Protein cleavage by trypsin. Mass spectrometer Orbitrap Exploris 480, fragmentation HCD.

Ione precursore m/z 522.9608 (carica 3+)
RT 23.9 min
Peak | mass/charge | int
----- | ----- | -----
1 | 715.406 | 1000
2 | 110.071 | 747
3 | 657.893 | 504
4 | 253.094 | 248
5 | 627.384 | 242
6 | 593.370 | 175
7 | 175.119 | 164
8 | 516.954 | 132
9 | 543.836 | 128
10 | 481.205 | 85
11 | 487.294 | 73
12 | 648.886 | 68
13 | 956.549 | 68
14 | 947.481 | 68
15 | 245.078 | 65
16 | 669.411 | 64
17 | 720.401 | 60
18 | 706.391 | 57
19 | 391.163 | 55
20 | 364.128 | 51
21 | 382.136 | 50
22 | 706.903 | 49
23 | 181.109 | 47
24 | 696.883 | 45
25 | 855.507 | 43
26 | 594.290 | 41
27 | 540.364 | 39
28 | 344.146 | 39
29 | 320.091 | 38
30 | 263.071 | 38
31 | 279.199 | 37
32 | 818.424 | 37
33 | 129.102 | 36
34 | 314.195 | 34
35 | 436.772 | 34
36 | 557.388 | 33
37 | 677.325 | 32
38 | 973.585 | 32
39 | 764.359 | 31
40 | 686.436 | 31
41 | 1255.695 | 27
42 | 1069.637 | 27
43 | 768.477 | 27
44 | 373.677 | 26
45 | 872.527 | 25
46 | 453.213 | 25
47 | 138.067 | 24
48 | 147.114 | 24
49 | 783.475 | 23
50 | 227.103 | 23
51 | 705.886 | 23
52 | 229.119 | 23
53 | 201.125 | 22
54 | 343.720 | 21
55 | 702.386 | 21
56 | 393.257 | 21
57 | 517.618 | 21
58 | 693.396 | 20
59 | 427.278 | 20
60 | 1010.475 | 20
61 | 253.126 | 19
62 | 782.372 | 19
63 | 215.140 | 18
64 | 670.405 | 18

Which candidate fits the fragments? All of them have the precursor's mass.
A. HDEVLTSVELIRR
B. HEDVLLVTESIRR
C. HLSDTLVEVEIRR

A - HDEVLTSVELIRR. For the b and y ions, the match counts are 21 for A, 10 for B and 4 for C.

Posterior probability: 99%
Peak labels: 175.12 -> y1 | 557.39 -> y4 | 279.20 -> y4++ | 686.44 -> y5 | 343.72 -> y5++ | 393.26 -> y6++ | 872.53 -> y7 | 436.77 -> y7++ | 973.59 -> y8 | 487.29 -> y8++ | 543.84 -> y9++ | 593.37 -> y10++ | 657.89 -> y11++ | 715.41 -> y12++ | 253.09 -> b2 | 382.14 -> b3 | 481.21 -> b4 | 594.29 -> b5 | 782.37 -> b7 | 1010.48 -> b9 | 696.88 -> b12++ | 314.20 -> y2-NH3 | 427.28 -> y3-NH3 | 540.36 -> y4-NH3 | 669.41 -> y5-NH3 | 768.48 -> y6-NH3 | 855.51 -> y7-NH3 | 956.55 -> y8-NH3 | 1069.64 -> y9-NH3 | 648.89 -> y11-H2O++ | 364.13 -> b3-H2O | 677.33 -> b6-H2O | 764.36 -> b7-H2O | 453.21 -> a4 | 516.95 -> parent-H2O+++ | 201.13 -> internal-EV-CO | 215.14 -> internal-LT | 229.12 -> internal-EV | 245.08 -> internal-DE | 344.15 -> internal-DEV | 110.07 -> immonium H